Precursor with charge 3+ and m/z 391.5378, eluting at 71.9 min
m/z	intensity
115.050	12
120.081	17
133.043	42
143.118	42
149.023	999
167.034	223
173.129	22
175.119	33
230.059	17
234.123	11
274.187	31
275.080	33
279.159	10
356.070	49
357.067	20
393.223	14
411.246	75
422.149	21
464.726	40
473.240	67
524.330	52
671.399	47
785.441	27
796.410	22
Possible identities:
1) GGLC(+57.02)NFLHVR	99%
Elemental formula: C51H81N17O13S; Monoisotopic mass: 1171.5920 Da; Mass error: -0.4 ppm; Intensity explained: 25%; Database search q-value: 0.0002; Source protein: Rna-binding domain-containing protein (A0A0F7SKQ7); Protein's organism: Phaffia rhodozyma; Neutral mass: 1171.592 Da
Annotated peaks:
* 411.246 = y_3
* 473.240 = y_7^2
* 524.330 = y_4
* 671.399 = y_5
* 133.043 = immonium C(cam)
* 464.726 = y_7-NH3^2
* 175.119 = y_1
* 274.187 = y_2
* 785.441 = y_6
* 422.149 = int. C(+57.02)NF
* 120.081 = immonium F
* 393.223 = y_6^2
* 115.050 = b_2

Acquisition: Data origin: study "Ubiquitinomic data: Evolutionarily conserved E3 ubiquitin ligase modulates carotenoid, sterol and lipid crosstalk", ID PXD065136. The sample was obtained from Phaffia rhodozyma. Conditions of this sample: strain: CBS 6938; genotype: wild type; material: cells; time: 12 h culture; extract: K-ε-GG ubiquitin remnant peptide enrichment. Proteolysis was carried out with trypsin. MS/MS on Q Exactive HF-X, fragmentation by HCD.